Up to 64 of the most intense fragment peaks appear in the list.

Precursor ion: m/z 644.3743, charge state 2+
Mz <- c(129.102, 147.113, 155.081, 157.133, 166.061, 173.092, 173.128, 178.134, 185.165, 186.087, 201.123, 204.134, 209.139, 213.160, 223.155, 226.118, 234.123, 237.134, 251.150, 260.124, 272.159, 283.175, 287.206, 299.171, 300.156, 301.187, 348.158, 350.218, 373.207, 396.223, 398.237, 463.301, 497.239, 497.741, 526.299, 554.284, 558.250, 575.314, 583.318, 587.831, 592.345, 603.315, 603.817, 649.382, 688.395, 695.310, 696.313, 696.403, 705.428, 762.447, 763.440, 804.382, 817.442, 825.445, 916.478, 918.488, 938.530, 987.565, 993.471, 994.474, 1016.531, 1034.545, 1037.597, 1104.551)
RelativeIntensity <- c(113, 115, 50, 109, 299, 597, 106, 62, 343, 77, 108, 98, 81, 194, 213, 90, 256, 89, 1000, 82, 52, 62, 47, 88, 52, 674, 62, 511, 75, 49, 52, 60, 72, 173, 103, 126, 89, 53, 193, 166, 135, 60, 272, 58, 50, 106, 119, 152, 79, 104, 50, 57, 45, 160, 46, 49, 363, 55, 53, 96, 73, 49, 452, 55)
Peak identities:
147.113  y1 +K
204.134  y2 +G
301.187  y3 +P
526.299  y5 +PQ
583.318  y6 +G
696.403  y7 +L
825.445  y8 +E
938.530  y9 +I
1037.597  y10 +V
587.831  y11^2 +H
251.150  b2 +LH
350.218  b3 +V
463.301  b4 +I
592.345  b5 +E
705.428  b6 +L
762.447  b7 +G
987.565  b9 +PQ
129.102  y1-18
283.175  y3-18
223.155  a2
155.081  internal GP
185.165  internal VI-28
209.139  internal HV-28
213.160  internal VI
226.118  internal PQ
237.134  internal HV
300.156  internal ELG
396.223  internal LGPQ
Shortlist:
1) LHVIELGPQPGK, probability 0.99
Calculated monoisotopic mass: 1286.7347 Da
Bonds covered: 10 of 11
Protein: Clathrin heavy chain (AXG93_2402s1260, A0A176VTJ1)
Protein's organism: Marchantia polymorpha
Measured neutral mass: 1286.734 Da

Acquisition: organism=Marchantia polymorpha. Protein cleavage by trypsin. The measurements used Orbitrap Exploris 480 as the mass spectrometer and HCD for fragmentation.